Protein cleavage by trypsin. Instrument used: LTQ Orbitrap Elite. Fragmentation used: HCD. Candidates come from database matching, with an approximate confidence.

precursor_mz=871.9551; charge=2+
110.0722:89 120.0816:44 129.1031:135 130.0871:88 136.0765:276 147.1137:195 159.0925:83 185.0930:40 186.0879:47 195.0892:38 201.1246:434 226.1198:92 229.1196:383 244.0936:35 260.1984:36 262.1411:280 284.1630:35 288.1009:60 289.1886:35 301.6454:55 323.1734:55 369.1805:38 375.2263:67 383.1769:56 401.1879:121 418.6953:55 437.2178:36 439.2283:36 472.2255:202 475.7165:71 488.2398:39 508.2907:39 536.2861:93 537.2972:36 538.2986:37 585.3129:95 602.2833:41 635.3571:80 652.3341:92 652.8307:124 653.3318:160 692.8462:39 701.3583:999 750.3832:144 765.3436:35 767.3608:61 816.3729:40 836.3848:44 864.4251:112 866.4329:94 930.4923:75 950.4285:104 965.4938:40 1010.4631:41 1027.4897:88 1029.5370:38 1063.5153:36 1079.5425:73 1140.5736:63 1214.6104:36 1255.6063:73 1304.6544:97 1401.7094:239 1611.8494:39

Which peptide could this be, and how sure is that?
#1 DIIPPQNVVDNYIDK (confidence 0.99)

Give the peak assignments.
y(12)^2 (701.3583), a(2) (201.1246), b(2) (229.1196), y(2) (262.1411), imm Y (136.0765), y(12) (1401.7094), y(1) (147.1137), int. PQNVVD (653.3318), y(1)-H2O (129.1031), y(11)^2 (652.8307), y(11) (1304.6544), y(7) (866.4329), int. PPQNV (536.2861), y(5) (652.3341), int. PQ (226.1198), y(1)-NH3 (130.0871), int. PPQNVV (635.3571), y(9) (1079.5425), y(3) (375.2263), y(6) (767.3608), int. PPQ (323.1734), y(8) (965.4938), y(12)-NH3^2 (692.8462), int. PQNVV (538.2986), int. PPQN (437.2178)